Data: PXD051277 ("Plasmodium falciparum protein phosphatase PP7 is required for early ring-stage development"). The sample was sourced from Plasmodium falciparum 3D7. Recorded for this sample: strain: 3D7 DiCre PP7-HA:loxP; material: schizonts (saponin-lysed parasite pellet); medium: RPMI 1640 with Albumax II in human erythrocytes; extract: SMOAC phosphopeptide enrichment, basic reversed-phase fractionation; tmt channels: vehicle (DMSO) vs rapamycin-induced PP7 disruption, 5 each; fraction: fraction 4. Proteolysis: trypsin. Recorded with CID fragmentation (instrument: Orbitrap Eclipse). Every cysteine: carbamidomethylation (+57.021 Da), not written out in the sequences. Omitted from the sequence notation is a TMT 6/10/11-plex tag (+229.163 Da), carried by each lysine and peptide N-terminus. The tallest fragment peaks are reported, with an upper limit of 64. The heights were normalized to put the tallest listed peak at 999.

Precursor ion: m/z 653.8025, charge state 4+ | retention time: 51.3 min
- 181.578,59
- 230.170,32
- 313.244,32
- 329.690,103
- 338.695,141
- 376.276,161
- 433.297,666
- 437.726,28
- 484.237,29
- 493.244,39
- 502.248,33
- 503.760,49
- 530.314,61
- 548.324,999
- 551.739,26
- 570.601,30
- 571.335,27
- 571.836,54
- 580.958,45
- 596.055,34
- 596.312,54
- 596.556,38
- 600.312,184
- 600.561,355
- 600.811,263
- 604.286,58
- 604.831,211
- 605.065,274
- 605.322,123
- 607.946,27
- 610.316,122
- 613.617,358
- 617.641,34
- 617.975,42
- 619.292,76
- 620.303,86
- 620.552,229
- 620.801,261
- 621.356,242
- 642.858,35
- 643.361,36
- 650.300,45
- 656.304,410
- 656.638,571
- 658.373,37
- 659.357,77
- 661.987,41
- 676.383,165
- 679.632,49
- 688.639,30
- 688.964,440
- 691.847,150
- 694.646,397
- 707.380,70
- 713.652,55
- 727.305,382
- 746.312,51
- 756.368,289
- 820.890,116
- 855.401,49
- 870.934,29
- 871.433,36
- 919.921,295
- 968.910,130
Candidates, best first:
1) KHS(+79.97)DNVYEES(+79.97)EQDGK (high)
Mods: phosphorylation on S3 and phosphorylation on S10
Chemical formula: C96[13C]12H171N24[15N]3O43P2
Theoretical neutral mass: 2611.1813 Da
Error: -0.2 ppm
Matched intensity: 48%
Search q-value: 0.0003
Protein: Uncharacterized protein (PF3D7_0212500, O96205)
Location: 43-57
Precursor neutral mass: 2611.181 Da
Marked peaks:
548.324  y3
433.297  y2
688.964  b12+++
727.305  b13+++
919.921  b11-H3PO4++
756.368  b8++
676.383  y4
376.276  y1
691.847  b7++
338.695  y4++
968.910  b11++
610.316  b6++
820.890  b9++
329.690  y4-H2O++
659.357  y4-NH3
707.380  b8-H3PO4++
530.314  y3-H2O
746.312  b14+++
855.401  b10-H3PO4++
503.760  b4++
658.373  y4-H2O
643.361  b7-H3PO4++ M+1
642.858  b7-H3PO4++
502.248  y7-H3PO4++
230.170  intact tag